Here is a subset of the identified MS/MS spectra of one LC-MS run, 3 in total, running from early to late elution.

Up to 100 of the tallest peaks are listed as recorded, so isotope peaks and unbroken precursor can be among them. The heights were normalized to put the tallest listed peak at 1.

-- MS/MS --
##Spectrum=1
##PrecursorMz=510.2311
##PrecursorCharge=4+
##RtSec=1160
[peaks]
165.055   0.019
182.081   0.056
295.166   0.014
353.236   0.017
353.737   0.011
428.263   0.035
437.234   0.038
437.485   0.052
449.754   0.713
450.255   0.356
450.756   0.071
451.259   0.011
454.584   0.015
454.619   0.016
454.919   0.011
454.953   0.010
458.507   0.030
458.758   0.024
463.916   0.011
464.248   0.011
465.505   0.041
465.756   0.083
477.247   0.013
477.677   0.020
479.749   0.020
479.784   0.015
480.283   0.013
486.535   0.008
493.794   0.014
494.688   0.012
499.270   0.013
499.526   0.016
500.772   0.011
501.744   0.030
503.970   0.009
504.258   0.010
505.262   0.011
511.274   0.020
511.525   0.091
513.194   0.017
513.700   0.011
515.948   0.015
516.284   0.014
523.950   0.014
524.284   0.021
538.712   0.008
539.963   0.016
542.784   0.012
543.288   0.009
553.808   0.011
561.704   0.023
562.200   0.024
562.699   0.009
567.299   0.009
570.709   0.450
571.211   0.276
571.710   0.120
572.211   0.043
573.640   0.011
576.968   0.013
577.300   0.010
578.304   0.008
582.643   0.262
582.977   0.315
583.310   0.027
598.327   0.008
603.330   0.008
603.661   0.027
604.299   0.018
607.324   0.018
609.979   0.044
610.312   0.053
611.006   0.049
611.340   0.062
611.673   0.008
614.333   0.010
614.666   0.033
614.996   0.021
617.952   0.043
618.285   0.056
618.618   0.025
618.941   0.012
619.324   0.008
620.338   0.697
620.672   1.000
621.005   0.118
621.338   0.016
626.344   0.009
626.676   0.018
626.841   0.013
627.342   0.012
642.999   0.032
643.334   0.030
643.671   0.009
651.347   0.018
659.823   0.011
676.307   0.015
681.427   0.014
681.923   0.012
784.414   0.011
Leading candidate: DAKNM[+15.9949]M[+15.9949]C[+57.0215]AADPRHGRYL
Confidence in the match: probable
Chemical formula: C82H132N28O27S3
Source protein: Tubulin beta-1/beta-2 chain (TUBB1, P04690)
Identified fragments: 449.754 = y7++; 570.709 = b10++; 450.255 = y7++ isotope; 571.211 = b10++ isotope; 571.710 = b10++ 2nd isotope; 450.756 = y7++ 2nd isotope; 618.285 = y15+++ isotope; 617.952 = y15+++; 572.211 = b10++ 3rd isotope; 618.618 = y15+++ 2nd isotope; 562.200 = b10-NH3++; 561.704 = b10-H2O++; 477.677 = b8++; 513.194 = b9++; 295.166 = y2; 542.784 = y9++; 513.700 = b9++ isotope; 784.414 = y6-NH3; 451.259 = y7++ 3rd isotope; 562.699 = b10-NH3++ isotope; 543.288 = y9++ isotope

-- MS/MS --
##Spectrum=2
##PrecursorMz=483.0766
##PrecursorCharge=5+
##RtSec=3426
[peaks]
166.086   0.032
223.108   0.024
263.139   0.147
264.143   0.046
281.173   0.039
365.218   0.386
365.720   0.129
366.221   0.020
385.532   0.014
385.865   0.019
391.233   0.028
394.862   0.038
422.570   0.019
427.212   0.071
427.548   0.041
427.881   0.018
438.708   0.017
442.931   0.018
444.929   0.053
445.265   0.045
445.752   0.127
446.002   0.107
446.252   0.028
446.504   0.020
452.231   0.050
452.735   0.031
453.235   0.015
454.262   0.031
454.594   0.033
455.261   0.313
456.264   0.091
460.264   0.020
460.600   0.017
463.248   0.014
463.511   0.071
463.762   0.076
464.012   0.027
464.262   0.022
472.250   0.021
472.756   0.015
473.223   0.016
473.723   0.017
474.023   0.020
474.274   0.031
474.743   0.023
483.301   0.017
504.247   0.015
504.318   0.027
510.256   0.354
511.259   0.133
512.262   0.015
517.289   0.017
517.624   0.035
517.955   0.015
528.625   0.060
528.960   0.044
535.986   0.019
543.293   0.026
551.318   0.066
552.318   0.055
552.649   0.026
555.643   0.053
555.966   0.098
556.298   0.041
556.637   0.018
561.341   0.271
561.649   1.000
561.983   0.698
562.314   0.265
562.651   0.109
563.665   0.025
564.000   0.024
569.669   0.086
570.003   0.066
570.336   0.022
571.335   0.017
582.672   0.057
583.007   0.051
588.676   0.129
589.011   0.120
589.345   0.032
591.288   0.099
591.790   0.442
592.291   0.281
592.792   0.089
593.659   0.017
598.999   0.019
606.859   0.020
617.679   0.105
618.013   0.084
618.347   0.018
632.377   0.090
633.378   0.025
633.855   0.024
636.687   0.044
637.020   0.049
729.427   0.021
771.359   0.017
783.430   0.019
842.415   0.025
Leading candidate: TAVKEEVKAEAKAVEVPAGLKPF
Confidence in the match: probable
Chemical formula: C110H183N27O33
Source protein: Uncharacterized protein (CHLRE_11g478800v5, A0A2K3D8I4)
Identified fragments: 561.649 = b16+++; 561.983 = b16+++ isotope; 365.218 = y7++; 561.341 = y5; 562.314 = b16+++ 2nd isotope; 263.139 = y2; 365.720 = y7++ isotope; 562.651 = b16+++ 3rd isotope; 617.679 = b18+++; 632.377 = y6; 618.013 = b18+++ isotope; 528.625 = b15+++; 637.020 = b19+++ isotope; 264.143 = y2 isotope; 636.687 = b19+++; 528.960 = b15+++ isotope; 281.173 = y5++; 166.086 = y1; 391.233 = y3; 504.318 = y4; 543.293 = b10++; 633.378 = y6 isotope; 633.855 = b12-H2O++; 729.427 = y7; 366.221 = y7++ 2nd isotope; 783.430 = b15-H2O++; 618.347 = b18+++ 2nd isotope; 442.931 = y13+++

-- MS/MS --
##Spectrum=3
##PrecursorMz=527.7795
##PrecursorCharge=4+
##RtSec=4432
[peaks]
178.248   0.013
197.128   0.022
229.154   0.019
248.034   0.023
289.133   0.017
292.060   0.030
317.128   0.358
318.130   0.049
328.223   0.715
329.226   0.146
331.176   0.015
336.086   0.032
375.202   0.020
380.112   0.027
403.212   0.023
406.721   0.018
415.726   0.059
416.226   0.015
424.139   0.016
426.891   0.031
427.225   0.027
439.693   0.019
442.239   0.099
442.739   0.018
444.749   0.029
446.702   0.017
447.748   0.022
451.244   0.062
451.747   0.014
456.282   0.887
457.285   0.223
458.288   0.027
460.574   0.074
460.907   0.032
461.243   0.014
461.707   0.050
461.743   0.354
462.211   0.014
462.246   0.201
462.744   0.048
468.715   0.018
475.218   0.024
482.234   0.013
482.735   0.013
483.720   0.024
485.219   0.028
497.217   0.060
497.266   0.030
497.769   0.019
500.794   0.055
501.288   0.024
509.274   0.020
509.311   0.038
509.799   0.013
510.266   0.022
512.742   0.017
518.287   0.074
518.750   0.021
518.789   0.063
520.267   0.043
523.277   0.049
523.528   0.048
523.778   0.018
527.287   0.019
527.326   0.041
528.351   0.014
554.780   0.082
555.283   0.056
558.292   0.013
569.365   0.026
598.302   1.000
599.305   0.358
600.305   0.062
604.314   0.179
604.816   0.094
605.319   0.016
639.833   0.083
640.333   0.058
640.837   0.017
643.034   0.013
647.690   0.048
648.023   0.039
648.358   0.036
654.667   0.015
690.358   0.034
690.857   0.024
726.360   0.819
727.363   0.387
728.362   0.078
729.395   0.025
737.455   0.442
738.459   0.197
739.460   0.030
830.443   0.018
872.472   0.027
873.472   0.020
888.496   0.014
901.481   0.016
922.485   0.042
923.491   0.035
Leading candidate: KC[+57.0215]LLDVTAVDFPERAARF
Confidence in the match: probable
Chemical formula: C94H150N26O27S
Source protein: NADH:ubiquinone oxidoreductase 30kDa subunit domain-containing protein (CHLRE_07g327400v5, A8IHL3)
Identified fragments: 604.314 = y10++; 442.239 = b8-H2O++; 604.816 = y10++ isotope; 639.833 = y11++; 554.780 = y9++; 460.574 = y12+++; 451.244 = b8++; 415.726 = b7++; 640.333 = y11++ isotope; 555.283 = y9++ isotope; 523.277 = prec-H2O++++; 523.528 = prec-NH3++++; 690.358 = y12++; 460.907 = y12+++ isotope; 426.891 = y11+++; 497.266 = y8++; 427.225 = y11+++ isotope; 729.395 = b6; 690.857 = y12++ isotope; 403.212 = y10+++; 375.202 = y6++; 497.769 = y8++ isotope; 406.721 = b7-H2O++; 830.443 = b7; 523.778 = prec-NH3++++ isotope; 442.739 = b8-H2O++ isotope; 640.837 = y11++ 2nd isotope; 289.133 = b2; 901.481 = b8; 605.319 = y10++ 2nd isotope; 416.226 = b7++ isotope; 461.243 = y12+++ 2nd isotope; 451.747 = b8++ isotope; 558.292 = b10++

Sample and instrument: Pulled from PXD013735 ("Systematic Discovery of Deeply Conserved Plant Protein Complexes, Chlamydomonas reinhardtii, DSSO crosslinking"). The sample comes from Chlamydomonas reinhardtii. Experimental condition: run type: fraction series; strain: UTEX 90; material: whole-cell native extract; treatment: DSSO crosslinking (0.5 mM, 1 hour); extract: size exclusion chromatography fraction of native extract; fraction: SEC fraction 15. Digestion protease: chymotrypsin. Instrument used: Orbitrap Fusion Lumos. Fragmentation used: CID.